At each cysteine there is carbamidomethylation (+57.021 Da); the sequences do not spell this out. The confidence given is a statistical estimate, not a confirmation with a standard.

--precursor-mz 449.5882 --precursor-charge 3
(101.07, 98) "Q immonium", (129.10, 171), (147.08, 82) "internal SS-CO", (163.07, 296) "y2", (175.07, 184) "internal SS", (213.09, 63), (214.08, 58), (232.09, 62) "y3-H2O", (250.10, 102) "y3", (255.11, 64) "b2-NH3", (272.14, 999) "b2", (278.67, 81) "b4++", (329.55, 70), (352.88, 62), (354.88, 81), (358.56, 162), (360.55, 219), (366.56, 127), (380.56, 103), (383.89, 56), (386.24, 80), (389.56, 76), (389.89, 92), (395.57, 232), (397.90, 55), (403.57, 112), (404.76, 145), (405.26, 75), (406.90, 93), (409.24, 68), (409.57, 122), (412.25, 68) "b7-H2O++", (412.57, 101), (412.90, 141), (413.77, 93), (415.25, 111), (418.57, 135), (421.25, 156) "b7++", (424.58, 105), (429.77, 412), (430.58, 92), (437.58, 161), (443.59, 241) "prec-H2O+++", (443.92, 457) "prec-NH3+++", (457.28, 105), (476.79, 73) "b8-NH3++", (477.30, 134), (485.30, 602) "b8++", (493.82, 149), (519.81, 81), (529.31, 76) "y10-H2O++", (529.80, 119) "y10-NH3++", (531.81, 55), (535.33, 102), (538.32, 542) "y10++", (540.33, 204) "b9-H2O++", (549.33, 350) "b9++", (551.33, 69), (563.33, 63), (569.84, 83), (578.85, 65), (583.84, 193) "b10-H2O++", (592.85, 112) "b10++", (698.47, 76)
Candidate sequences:
1) RDKRLATKQSSG (secure, 99%)
Chemical formula: C54H99N21O19; Theoretical neutral mass: 1345.7426 Da; Precursor error: +0.1 ppm; Explained intensity: 53%; Cleavages seen: 6 of 11; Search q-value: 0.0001; From protein: Small ribosomal subunit protein eS4, Y isoform 1 (RPS4Y1, P22090); Observed mass: 1345.743 Da

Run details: The sample was obtained from Homo sapiens. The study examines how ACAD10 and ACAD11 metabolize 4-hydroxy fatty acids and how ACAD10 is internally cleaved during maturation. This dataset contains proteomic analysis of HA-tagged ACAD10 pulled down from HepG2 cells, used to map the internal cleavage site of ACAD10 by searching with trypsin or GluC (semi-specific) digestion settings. The sample: material: cell lysate affinity pull-down; extract: anti-HA pull-down. For digestion, Glu-C was used. The fragmentation method was HCD, and the measurements were made on Orbitrap Fusion Lumos.